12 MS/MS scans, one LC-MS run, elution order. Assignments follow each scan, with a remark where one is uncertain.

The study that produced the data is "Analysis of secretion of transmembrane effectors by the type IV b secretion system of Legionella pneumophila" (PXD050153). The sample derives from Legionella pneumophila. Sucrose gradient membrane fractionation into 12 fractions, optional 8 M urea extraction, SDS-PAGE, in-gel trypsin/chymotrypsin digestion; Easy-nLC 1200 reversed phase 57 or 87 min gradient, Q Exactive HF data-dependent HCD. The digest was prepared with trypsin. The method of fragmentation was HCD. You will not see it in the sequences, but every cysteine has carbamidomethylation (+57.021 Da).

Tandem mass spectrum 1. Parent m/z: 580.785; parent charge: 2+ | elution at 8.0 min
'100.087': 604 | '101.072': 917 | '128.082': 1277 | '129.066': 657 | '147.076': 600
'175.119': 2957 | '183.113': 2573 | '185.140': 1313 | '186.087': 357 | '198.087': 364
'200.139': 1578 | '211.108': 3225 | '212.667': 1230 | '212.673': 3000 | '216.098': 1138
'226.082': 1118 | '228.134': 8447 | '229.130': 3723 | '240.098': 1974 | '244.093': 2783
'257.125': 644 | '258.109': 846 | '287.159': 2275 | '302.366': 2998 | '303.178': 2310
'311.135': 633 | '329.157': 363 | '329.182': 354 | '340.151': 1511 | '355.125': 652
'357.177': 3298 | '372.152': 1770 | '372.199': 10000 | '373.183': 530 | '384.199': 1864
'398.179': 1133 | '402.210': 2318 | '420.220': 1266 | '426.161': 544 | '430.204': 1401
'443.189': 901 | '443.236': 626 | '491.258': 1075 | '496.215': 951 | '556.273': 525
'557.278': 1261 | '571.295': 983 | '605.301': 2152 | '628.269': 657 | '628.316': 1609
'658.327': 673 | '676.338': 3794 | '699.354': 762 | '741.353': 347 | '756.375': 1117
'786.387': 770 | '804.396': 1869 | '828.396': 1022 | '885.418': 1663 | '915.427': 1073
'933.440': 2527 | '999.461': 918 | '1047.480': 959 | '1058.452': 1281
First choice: none found

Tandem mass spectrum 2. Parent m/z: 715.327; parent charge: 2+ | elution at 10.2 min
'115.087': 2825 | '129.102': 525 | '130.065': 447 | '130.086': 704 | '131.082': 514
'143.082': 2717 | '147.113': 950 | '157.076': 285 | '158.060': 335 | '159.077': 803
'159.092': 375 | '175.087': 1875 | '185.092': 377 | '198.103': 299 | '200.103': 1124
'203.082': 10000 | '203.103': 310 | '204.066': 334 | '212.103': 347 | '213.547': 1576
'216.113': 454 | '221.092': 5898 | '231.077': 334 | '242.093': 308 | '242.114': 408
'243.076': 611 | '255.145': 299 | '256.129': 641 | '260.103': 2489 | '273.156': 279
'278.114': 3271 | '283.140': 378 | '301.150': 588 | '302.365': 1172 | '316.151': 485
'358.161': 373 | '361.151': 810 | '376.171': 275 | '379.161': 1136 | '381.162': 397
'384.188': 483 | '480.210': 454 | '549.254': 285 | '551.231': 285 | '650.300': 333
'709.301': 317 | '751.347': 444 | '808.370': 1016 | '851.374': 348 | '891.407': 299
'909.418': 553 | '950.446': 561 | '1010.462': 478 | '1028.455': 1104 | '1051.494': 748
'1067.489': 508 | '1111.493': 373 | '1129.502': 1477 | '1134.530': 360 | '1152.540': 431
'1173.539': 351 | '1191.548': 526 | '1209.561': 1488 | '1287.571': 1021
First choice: unknown

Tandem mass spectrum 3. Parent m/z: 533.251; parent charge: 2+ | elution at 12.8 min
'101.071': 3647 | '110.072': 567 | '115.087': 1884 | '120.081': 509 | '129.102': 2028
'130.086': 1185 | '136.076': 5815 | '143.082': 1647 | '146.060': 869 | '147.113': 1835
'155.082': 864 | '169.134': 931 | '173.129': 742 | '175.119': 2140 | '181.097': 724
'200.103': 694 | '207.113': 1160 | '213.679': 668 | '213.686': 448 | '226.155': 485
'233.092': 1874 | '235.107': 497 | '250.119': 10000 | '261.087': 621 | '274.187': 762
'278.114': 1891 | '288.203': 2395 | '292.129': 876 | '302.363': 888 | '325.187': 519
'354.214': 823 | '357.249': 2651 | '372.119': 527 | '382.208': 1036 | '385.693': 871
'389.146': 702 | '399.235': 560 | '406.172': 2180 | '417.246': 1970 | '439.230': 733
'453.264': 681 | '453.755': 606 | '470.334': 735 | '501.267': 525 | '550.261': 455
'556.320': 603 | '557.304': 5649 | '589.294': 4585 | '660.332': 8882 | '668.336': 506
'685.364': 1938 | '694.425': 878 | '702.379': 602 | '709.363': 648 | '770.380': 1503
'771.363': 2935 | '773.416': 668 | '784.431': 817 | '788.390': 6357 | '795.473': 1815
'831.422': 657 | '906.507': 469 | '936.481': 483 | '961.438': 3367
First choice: NYQAGDEIR
Match confidence: 90%
Elemental formula: C44H68N14O17
Order not shown by the fragments: N1-Y2, G5-D6
Explained peaks: {"y_1": 175.119, "y_2": 288.203, "y_3": 417.246, "y_5": 589.294, "y_6": 660.332, "y_7": 788.390, "b_2": 278.114, "b_3": 406.172, "y_3-H2O": 399.235, "y_7-H2O": 770.380, "y_7-NH3": 771.363, "y_7-H2O^2": 385.693, "b_2-NH3": 261.087, "b_3-NH3": 389.146, "a_2": 250.119, "int(QA)": 200.103, "int(YQ)": 292.129, "imm. Q": 101.071, "imm. Y": 136.076}

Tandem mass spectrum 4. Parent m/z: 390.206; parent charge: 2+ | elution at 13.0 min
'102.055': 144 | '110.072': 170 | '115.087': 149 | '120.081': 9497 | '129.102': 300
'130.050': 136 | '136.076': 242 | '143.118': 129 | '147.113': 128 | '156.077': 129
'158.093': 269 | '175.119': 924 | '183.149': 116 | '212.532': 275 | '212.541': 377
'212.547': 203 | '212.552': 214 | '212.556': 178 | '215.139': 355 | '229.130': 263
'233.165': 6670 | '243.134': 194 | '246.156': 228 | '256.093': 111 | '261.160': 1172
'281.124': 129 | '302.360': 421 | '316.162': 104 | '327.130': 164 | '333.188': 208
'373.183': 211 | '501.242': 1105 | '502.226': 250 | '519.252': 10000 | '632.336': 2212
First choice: FLEGSAR
Match confidence: 90%
Elemental formula: C34H54N10O11
Organism: Legionella pneumophila
Order not shown by the fragments: E3-G4
Explained peaks: {"y_1": 175.119, "y_2": 246.156, "y_3": 333.188, "y_5": 519.252, "y_6": 632.336, "b_2": 261.160, "y_1-NH3": 158.093, "y_2-NH3": 229.130, "y_3-NH3": 316.162, "y_4-NH3": 373.183, "y_5-H2O": 501.242, "y_5-NH3": 502.226, "a_2": 233.165, "int(LE-CO)": 215.139, "int(LE)": 243.134, "imm. E": 102.055, "imm. F": 120.081}

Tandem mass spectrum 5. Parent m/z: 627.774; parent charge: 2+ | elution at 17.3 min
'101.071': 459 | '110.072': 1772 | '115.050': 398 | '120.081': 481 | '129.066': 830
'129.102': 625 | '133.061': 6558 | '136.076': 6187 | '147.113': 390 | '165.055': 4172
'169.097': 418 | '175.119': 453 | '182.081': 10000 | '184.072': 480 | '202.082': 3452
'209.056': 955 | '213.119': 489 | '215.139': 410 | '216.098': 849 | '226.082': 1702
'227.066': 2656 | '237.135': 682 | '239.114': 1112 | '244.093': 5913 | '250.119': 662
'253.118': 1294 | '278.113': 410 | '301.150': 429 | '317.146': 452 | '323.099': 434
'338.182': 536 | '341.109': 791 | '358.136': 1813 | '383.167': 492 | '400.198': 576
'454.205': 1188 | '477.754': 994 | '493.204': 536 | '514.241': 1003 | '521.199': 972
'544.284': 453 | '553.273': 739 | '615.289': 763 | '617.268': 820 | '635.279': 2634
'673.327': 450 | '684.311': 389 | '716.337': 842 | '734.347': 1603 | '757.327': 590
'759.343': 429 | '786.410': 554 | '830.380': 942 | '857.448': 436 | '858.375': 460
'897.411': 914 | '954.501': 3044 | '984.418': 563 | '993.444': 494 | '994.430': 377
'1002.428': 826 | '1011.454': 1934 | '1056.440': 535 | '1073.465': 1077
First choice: unidentified

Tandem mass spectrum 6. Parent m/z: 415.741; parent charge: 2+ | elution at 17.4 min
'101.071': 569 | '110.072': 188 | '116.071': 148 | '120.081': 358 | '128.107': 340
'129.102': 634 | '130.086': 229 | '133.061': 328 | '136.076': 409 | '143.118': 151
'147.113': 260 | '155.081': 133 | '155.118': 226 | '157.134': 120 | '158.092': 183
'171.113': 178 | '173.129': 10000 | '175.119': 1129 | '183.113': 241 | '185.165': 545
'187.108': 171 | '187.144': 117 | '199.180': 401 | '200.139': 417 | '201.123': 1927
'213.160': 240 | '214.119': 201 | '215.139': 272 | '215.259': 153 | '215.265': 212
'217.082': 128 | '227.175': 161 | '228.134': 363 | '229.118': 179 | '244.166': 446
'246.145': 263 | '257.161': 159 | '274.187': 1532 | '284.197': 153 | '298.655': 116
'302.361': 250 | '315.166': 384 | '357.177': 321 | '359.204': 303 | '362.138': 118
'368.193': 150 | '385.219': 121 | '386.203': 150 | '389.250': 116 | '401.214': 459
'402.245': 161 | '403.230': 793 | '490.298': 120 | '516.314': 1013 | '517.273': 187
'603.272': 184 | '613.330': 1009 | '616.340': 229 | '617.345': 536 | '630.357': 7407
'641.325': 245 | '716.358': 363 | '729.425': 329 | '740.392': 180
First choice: TVNIEVR
Match confidence: 95%
Elemental formula: C35H63N11O12
Organism: Legionella pneumophila
Order not shown by the fragments: none
Explained peaks: {"y_1": 175.119, "y_2": 274.187, "y_3": 403.230, "y_4": 516.314, "y_5": 630.357, "y_6": 729.425, "b_2": 201.123, "b_3": 315.166, "y_1-NH3": 158.092, "y_2-NH3": 257.161, "y_3-H2O": 385.219, "y_3-NH3": 386.203, "y_5-NH3": 613.330, "b_2-H2O": 183.113, "a_2": 173.129, "int(NI-CO)": 200.139, "int(VN)": 214.119, "int(NI)": 228.134, "int(EV)": 229.118, "int(NIE)": 357.177}

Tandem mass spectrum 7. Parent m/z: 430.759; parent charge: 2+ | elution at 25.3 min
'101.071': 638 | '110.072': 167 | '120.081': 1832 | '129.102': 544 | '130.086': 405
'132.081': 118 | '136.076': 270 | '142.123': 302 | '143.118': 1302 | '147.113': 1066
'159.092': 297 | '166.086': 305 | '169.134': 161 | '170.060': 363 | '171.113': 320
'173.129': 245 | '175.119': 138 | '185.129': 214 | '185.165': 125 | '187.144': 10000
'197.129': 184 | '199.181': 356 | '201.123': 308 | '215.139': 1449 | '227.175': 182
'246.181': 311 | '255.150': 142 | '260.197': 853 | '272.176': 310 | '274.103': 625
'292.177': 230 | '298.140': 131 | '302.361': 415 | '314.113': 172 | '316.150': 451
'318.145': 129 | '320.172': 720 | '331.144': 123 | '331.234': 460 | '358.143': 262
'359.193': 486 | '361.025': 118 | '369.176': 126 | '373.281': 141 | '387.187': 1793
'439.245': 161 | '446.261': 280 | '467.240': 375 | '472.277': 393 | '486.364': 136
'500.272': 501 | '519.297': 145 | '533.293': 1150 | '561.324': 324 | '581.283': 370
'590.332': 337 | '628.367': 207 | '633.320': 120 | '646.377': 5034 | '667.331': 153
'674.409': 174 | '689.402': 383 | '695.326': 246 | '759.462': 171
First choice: TILSDAIK
Match confidence: 99%
Elemental formula: C38H69N9O13
Organism: Legionella pneumophila
Order not shown by the fragments: none
Explained peaks: {"y_1": 147.113, "y_2": 260.197, "y_3": 331.234, "y_4": 446.261, "y_5": 533.293, "y_6": 646.377, "y_7": 759.462, "b_2": 215.139, "y_1-H2O": 129.102, "y_1-NH3": 130.086, "y_6-H2O": 628.367, "b_2-H2O": 197.129, "a_2": 187.144, "int(LS-CO)": 173.129, "int(AI)": 185.129, "int(IL-CO)": 199.181, "int(LS)": 201.123, "int(IL)": 227.175, "int(SDA)": 274.103, "int(LSD-H2O)": 298.140, "int(LSD)": 316.150, "int(LSDA)": 387.187}

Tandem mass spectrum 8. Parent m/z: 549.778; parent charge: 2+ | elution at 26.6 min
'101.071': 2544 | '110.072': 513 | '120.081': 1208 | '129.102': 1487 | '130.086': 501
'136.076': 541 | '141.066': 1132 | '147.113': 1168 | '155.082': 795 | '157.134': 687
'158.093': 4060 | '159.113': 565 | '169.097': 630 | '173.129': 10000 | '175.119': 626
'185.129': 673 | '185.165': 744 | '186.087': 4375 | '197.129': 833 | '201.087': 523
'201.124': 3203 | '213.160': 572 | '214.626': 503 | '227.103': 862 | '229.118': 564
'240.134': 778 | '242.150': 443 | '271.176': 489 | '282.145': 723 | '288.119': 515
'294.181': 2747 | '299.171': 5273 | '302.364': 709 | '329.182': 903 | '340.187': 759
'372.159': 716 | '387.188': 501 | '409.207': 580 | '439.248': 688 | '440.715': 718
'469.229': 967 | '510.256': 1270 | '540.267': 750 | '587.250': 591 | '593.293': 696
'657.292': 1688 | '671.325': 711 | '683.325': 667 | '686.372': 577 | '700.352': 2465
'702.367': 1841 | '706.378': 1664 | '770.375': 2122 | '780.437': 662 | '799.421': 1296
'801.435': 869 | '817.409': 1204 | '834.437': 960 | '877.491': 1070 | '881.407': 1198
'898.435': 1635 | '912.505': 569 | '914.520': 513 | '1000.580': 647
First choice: SLQIM(ox)TDFK
Match confidence: 98%
Elemental formula: C48H79N11O16S
Order not shown by the fragments: S1-L2
Explained peaks: {"y_1": 147.113, "y_2": 294.181, "y_3": 409.207, "y_4": 510.256, "y_5": 657.292, "y_6": 770.375, "y_7": 898.435, "b_2": 201.124, "b_3": 329.182, "y_1-H2O": 129.102, "y_1-NH3": 130.086, "y_5-CH4SO": 593.293, "y_6-CH4SO": 706.378, "y_7-CH4SO": 834.437, "y_7-NH3": 881.407, "y_7-H2O^2": 440.715, "a_2": 173.129, "imm. Q": 101.071, "imm. F": 120.081}

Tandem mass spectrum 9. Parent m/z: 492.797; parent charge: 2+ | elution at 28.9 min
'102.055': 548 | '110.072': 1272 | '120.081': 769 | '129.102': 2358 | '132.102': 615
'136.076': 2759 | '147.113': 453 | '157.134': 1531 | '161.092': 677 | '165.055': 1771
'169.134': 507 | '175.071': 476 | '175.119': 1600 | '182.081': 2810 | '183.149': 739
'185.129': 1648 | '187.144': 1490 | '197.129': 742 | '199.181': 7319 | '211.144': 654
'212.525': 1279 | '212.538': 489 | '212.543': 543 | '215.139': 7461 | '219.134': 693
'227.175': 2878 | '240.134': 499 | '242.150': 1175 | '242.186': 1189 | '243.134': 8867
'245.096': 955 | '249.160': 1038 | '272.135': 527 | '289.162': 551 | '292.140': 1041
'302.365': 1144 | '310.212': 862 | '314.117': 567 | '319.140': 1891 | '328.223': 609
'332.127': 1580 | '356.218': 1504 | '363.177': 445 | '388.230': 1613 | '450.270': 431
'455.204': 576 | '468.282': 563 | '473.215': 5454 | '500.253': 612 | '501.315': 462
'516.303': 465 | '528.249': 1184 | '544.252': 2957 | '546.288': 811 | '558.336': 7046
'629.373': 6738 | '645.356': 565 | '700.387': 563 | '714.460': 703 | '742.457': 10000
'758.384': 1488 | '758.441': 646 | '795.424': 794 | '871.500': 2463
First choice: LELLNLNR
Match confidence: 75%
Explained peaks: {"y_1": 175.119, "y_2": 289.162, "y_5": 629.373, "y_6": 742.457, "y_7": 871.500, "b_2": 243.134, "b_3": 356.218, "y_2-NH3": 272.135, "a_2": 215.139, "a_3": 328.223, "imm. E": 102.055}

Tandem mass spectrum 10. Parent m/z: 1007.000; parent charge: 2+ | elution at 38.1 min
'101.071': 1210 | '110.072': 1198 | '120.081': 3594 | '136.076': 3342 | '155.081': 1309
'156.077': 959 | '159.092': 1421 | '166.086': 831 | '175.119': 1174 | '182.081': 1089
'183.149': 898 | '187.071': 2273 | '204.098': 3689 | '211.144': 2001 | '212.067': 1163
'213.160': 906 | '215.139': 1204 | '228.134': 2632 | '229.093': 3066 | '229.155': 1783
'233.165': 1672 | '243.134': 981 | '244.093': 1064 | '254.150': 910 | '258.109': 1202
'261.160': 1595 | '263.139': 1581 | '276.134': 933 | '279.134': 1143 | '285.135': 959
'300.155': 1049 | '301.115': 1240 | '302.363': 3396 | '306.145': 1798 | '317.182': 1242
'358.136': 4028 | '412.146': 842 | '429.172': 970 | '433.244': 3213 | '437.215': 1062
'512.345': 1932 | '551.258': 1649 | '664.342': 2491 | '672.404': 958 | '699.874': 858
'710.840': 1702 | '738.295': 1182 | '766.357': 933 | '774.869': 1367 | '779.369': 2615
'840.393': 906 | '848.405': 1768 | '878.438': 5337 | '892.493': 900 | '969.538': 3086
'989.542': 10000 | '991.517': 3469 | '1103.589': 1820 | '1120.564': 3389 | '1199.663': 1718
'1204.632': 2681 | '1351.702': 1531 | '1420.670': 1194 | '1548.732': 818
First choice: no peptide assigned

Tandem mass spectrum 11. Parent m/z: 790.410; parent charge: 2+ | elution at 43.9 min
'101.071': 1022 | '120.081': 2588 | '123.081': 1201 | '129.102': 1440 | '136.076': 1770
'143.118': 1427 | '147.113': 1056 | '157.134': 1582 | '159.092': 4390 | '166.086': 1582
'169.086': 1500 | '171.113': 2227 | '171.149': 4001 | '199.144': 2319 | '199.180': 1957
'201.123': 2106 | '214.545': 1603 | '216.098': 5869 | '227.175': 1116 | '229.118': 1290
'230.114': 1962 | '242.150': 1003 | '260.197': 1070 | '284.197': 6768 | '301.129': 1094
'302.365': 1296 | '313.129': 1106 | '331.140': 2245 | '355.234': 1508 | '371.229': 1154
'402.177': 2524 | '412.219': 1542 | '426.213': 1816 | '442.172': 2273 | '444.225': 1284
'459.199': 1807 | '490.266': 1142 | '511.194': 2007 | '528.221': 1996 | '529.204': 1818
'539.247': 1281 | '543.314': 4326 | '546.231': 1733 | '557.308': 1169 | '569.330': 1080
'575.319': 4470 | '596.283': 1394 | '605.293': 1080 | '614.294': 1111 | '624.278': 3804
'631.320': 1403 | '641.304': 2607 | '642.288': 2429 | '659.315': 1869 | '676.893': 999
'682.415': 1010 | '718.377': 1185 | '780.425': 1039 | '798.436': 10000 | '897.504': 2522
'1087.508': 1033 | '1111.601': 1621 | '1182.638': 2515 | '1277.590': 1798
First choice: not identified

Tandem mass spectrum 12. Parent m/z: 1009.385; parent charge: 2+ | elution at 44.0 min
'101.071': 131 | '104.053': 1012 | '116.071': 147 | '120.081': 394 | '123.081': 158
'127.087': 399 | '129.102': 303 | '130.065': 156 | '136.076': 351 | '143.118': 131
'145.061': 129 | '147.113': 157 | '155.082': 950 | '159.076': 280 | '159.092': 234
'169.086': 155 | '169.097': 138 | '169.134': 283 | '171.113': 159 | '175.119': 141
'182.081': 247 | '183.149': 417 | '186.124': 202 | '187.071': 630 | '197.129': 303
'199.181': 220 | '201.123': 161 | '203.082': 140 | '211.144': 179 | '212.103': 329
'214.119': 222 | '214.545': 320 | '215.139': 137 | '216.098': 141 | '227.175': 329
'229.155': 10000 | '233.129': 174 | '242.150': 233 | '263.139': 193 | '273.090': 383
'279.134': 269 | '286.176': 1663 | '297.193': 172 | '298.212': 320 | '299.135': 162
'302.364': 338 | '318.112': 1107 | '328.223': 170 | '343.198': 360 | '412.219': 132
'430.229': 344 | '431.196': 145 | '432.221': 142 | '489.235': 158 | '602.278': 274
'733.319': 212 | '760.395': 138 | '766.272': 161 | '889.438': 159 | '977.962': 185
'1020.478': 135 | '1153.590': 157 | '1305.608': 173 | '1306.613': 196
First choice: unidentified